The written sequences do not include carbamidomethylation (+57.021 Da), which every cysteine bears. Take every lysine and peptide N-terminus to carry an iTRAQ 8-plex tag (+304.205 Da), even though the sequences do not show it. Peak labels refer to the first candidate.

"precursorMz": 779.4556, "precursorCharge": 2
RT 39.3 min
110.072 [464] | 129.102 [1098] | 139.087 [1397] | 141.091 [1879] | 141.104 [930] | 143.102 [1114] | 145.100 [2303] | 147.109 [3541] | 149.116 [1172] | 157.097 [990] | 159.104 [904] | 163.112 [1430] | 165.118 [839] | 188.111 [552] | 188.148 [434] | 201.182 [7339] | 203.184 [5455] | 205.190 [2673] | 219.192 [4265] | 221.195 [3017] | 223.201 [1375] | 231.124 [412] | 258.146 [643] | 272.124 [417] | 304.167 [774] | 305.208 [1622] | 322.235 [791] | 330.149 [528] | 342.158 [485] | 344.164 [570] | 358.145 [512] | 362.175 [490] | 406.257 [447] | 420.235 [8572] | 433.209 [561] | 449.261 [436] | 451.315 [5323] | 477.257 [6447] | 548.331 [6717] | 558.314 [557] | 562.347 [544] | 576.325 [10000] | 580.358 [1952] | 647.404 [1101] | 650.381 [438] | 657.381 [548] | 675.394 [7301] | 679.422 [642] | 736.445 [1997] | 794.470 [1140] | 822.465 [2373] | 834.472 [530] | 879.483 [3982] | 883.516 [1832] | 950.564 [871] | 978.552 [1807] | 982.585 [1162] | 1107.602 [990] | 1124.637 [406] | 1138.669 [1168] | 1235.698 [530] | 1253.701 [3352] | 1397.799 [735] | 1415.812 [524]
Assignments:
- 576.325: b3
- 420.235: b1
- 675.394: b4
- 548.331: a3
- 477.257: b2
- 451.315: y1
- 879.483: b6
- 822.465: b5
- 736.445: y4
- 580.358: y2
- 883.516: y5
- 978.552: b7
- 305.208: cleaved tag
- 1138.669: y8
- 982.585: y6
- 794.470: a5
- 129.102: int GV-CO
- 157.097: int GV
- 1107.602: b8
- 679.422: y3
- 433.209: int FGVE
- 558.314: b3-H2O
- 657.381: b4-H2O
- 562.347: y2-H2O
- 449.261: a2
ID: DGVVFGVEK, probability 0.99
PTMs: only the fixed ones
Calculated mass: 1556.9024 Da
Precursor mass error: -3.7 ppm
Explained intensity: 56%
Backbone bonds with an ion: 8 of 8
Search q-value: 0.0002
From protein: Proteasome subunit alpha type (PSMA3, A0A452EWR7)
Protein's organism: Capra hircus
Observed mass: 1556.897 Da
Residues whose order the peaks leave open: none

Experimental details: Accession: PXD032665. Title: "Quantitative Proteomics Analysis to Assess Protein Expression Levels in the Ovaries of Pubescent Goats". Source organism: Capra hircus. Experimental condition: strain: Anhui white goat; material: ovary; itraq mix: prepubertal and pubertal ovaries. Enzymatic digestion was performed using trypsin. MS used: Q Exactive HF.